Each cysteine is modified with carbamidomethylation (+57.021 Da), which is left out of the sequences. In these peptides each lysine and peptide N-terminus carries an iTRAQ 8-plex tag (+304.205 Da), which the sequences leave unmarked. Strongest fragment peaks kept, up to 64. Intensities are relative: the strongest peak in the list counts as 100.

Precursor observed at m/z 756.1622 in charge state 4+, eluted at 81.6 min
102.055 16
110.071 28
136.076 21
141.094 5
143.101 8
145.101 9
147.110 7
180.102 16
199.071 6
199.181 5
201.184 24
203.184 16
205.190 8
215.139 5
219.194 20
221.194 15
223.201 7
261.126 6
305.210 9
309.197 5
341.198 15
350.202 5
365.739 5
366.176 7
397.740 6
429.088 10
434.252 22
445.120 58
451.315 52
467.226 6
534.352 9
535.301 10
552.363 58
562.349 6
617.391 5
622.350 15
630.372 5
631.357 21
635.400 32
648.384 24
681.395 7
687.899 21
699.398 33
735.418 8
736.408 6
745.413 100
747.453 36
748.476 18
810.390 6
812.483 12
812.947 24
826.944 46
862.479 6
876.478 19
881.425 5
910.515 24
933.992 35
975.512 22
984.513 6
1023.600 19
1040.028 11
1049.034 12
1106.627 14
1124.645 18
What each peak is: 451.315 y1, 552.363 y2, 699.398 y3, 350.202 y3++, 812.483 y4, 434.252 b1, 535.301 b2, 648.384 b3, 747.453 b4, 910.515 b5, 1023.600 b6, 1124.645 b7, 631.357 b8++, 687.899 b9++, 745.413 b10++, 826.944 b11++, 876.478 b12++, 933.992 b13++, 984.513 b14++, 1049.034 b15++, 534.352 y2-H2O, 635.400 y3-CH4SO, 681.395 y3-H2O, 341.198 y3-H2O++, 748.476 y4-CH4SO, 397.740 y4-H2O++, 630.372 b3-H2O, 1106.627 b7-H2O, 622.350 b8-H2O++, 736.408 b10-H2O++, 975.512 b14-H2O++, 1040.028 b15-H2O++, 215.139 internal-TL, 261.126 internal-IM[Oxidation], 366.176 internal-HLD, 467.226 internal-THLD, 102.055 imm(E), 110.071 imm(H), 136.076 imm(Y), 305.210 intact tag
Peptide call: ETLVYLTHLDYVDTEIIM[Oxidation]TK
Assignment confidence: 0.99
Mods: oxidation on M18; Chemical formula: C123[13C]14H221N29[15N]2O42S; Monoisotopic mass: 3020.6242 Da; Error: -1.5 ppm; Explained intensity: 74%; Bond coverage: 19 of 19; Order not fixed by the main ion series: none

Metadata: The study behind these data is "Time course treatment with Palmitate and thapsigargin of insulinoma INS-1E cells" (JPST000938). The sample was prepared from Rattus rattus. The sample: material: INS-1E insulinoma cells; strain: INS-1E. enzyme=trypsin. MS2 spectra: HCD, acquired on LTQ Orbitrap Velos.